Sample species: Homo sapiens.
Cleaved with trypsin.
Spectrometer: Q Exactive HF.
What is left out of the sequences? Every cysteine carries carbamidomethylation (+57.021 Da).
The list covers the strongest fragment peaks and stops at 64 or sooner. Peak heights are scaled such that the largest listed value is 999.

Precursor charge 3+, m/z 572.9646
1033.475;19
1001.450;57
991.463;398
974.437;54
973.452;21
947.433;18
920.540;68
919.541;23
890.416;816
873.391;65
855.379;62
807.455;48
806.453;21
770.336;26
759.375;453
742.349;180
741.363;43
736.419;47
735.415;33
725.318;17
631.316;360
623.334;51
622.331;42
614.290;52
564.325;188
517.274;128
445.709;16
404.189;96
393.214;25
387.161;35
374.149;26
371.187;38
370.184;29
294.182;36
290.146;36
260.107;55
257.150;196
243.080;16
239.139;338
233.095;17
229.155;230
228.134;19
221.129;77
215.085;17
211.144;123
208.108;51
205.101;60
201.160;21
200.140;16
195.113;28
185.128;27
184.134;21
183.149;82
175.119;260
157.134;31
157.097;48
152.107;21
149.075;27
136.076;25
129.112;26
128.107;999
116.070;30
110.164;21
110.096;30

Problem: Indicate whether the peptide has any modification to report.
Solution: Negative.

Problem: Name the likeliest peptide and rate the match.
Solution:
- LAGNEKLTMQNLNDR 99%

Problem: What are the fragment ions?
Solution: 129.112 -> imm(R), 157.134 -> a2, 175.119 -> y1, 185.128 -> b2, 200.140 -> internal NL-CO, 205.101 -> internal TM-CO, 215.085 -> internal TM-H2O, 228.134 -> internal NL, 233.095 -> internal TM, 260.107 -> internal MQ, 290.146 -> y2, 371.187 -> y6-H2O++, 374.149 -> internal MQN, 387.161 -> y3-NH3, 404.189 -> y3, 445.709 -> y7++, 517.274 -> y4, 614.290 -> y5-NH3, 631.316 -> y5, 741.363 -> y6-H2O, 742.349 -> y6-NH3, 759.375 -> y6, 873.391 -> y7-NH3, 890.416 -> y7, 973.452 -> y8-H2O, 974.437 -> y8-NH3, 991.463 -> y8

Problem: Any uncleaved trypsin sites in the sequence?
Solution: Uncut after K6; total 1.

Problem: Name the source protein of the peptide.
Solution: Keratin, type I cytoskeletal 19 (KRT19, P08727), residues 76 to 90.